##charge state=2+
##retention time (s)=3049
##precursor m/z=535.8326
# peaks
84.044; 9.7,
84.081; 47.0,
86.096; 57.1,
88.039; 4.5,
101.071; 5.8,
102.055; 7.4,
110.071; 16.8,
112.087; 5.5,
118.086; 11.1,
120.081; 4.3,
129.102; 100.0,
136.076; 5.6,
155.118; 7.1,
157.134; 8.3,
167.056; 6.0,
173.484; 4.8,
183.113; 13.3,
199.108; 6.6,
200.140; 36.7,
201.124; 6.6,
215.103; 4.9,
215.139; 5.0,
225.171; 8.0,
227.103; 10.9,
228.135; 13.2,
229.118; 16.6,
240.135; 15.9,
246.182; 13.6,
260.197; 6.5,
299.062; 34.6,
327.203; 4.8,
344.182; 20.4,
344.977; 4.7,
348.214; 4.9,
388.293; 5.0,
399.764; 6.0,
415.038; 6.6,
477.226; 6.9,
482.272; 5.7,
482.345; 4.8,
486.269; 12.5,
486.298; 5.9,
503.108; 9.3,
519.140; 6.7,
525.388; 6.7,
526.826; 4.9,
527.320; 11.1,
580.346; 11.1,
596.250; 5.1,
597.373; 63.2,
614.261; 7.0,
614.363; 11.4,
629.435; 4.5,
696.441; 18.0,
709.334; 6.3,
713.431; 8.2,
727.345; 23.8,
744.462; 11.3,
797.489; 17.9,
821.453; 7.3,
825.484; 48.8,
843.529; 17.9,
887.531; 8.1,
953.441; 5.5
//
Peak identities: 84.044 -> immonium E-H2O | 84.081 -> immonium K-NH3 | 86.096 -> immonium L/I | 88.039 -> immonium D | 102.055 -> immonium E | 112.087 -> immonium R-NH3 | 118.086 -> y1 | 246.182 -> y2 | 482.345 -> b4 | 526.826 -> precursor-H2O++ | 527.320 -> precursor-NH3++ | 580.346 -> b5-NH3 | 597.373 -> b5 | 696.441 -> b6 | 797.489 -> a7 | 825.484 -> b7
Best candidate: RILVDVEKV, probability 99%
Mods: none
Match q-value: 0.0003
Source protein: Glycogen phosphorylase, brain form (PYGB, P11216)
Protein's organism: Homo sapiens
Neutral mass: 1069.651 Da
Stretches of unproven order: R1-V4

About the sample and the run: The sample was prepared from Homo sapiens. Sample details: run type: fraction series; strain: SK-N-MC expressing HLA-A*02:01; material: cells; health: Ewing sarcoma; treatment: interferon gamma; dose: 100 IU/mL; time: 24 h; extract: HLA class I peptides (bb7.2 immunoprecipitation); fraction: 9. The spectra come from peptides that were not subjected to protease digestion. Tandem mass spectra were obtained on Orbitrap Fusion by means of HCD fragmentation.